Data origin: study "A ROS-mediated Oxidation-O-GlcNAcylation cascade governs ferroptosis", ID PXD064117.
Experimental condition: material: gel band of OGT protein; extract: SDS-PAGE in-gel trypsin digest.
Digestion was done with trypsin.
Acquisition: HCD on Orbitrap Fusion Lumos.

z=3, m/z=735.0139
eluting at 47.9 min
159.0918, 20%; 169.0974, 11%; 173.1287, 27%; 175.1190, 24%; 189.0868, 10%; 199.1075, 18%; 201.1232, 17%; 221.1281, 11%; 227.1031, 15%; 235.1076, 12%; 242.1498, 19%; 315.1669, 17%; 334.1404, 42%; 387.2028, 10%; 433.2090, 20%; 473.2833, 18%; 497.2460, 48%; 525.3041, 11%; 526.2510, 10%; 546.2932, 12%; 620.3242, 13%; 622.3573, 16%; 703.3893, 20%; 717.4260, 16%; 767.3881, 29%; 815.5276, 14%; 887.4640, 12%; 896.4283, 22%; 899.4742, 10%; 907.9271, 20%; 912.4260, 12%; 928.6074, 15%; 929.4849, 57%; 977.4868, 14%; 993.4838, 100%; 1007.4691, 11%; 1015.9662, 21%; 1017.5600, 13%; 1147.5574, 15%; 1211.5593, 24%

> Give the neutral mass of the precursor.
The expression (m/z − 1.00728) × 3 evaluates to 2202.020 Da.

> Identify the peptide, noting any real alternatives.
ADFVLMDTVSMPEFM[+15.9949]ANLR [confident]

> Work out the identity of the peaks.
173.13,internal TV-CO
175.12,y1
199.11,internal PE-CO
201.12,internal TV
227.10,internal PE
334.14,b3
433.21,b4
473.28,y4
497.25,y8^2+
546.29,b5
620.32,y5
703.39,y6-CH4SO
767.39,y6
896.43,y7
929.48,y8-CH4SO
993.48,y8
1147.56,y10-CH4SO
1211.56,y10